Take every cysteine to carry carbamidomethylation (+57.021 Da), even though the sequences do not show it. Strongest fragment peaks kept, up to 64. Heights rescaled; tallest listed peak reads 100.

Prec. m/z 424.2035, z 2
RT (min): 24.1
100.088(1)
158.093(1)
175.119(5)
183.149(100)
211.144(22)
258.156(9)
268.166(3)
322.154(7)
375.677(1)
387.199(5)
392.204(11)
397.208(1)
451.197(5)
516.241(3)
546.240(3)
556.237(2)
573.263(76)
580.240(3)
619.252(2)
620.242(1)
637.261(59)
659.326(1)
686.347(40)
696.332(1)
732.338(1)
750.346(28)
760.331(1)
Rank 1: PLGEEM[Oxidation]R (99%)
Elemental formula: C34H58N10O13S
Calculated monoisotopic mass: 846.3906 Da
Matched intensity: 97%
From protein: Apolipoprotein A-I (APOA1, P02647)
Taxon: Homo sapiens
Specificity: one end was not made by the enzyme
Peak labels: {"183.149": "a2", "573.263": "y5-CH4SO", "637.261": "y5", "686.347": "y6-CH4SO", "750.346": "y6", "211.144": "b2", "392.204": "precursor-CH4SO(2+)", "258.156": "y2-CH4SO", "322.154": "y2", "175.119": "y1", "387.199": "y3-CH4SO", "451.197": "y3", "268.166": "b3", "580.240": "y4", "516.241": "y4-CH4SO", "619.252": "y5-H2O", "397.208": "b4", "158.093": "y1-NH3", "732.338": "y6-H2O", "375.677": "y6(2+)"}

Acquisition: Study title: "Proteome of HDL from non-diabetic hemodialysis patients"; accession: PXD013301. The sample analysed here came from Homo sapiens. Protease for the digest: trypsin. MS used: Q Exactive.